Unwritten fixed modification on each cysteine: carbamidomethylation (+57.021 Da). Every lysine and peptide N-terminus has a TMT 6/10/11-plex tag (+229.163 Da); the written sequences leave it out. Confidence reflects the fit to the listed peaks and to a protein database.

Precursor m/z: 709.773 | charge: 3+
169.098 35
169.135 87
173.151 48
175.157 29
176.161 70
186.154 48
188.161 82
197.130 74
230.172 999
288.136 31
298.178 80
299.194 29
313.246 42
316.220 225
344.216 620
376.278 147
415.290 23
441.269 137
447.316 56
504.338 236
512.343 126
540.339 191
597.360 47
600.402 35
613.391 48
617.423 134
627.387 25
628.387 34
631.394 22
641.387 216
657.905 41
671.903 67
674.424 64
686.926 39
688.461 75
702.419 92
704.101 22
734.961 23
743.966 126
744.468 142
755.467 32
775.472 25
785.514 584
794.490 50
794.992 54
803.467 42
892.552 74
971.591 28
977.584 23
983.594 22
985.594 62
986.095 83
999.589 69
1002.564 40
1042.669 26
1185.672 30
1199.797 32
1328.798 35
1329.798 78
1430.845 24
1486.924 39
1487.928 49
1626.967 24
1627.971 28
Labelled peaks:
mz,ion
376.278,y(1)
447.316,y(2)
504.338,y(3)
617.423,y(4)
688.461,y(5)
785.514,y(6)
1199.797,y(8)
600.402,y(8)^2+
1486.924,y(10)
743.966,y(10)^2+
794.490,y(11)^2+
892.552,y(13)^2+
344.216,b(1)
441.269,b(2)
540.339,b(3)
641.387,b(4)
671.903,b(8)^2+
686.926,y(9)-17^2+
316.220,a(1)
512.343,a(3)
613.391,a(4)
704.101,precursor-17^3+
169.098,int PA
169.135,int PV-28
197.130,int PV
288.136,int PW(+3.99)
298.178,int PVT
415.290,int GK
702.419,int PW(+3.99)GK
230.172,whole tag
744.468,y(10)^2+ 13C
794.992,y(11)^2+ 13C
1487.928,y(10) 13C
Best match: NPVTPW(+3.99)GKPALGAK
Match confidence: 90%
Molecular formula: C90[13C]12H166N21[15N]3O24; Calculated monoisotopic mass: 2126.2820 Da; Intensity explained: 79%; Backbone bonds with an ion: 11 of 13; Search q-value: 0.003; Source protein: Large ribosomal subunit protein uL2 (rplB, B8G1W9); Taxon: Desulfitobacterium hafniense; Residues the ladder does not order: P5-W6, G7-K8

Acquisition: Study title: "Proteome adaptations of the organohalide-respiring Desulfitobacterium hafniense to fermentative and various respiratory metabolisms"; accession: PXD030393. The biological source of the sample is Desulfitobacterium hafniense DCB-2. Desulfitobacterium hafniense strain DCB-2 was grown in six conditions (pyruvate fermentation and five respiratory combinations of electron donors: pyruvate, lactate, H2; and acceptors: fumarate, the organohalide 3-chloro-4-hydroxyphenylacetate) to identify proteins linked to each energy metabolism. Triplicate cultures (18 samples) were split over two TMT10plex sets with a pooled bridge channel, each set fractionated into 12 OFF-Gel fractions. Recorded for this sample: strain: DCB-2; material: cells; extract: OFF-Gel peptide fraction; fraction: 12. Digestion of the proteins employed trypsin. Acquisition details: instrument Orbitrap Fusion Lumos, fragmentation HCD.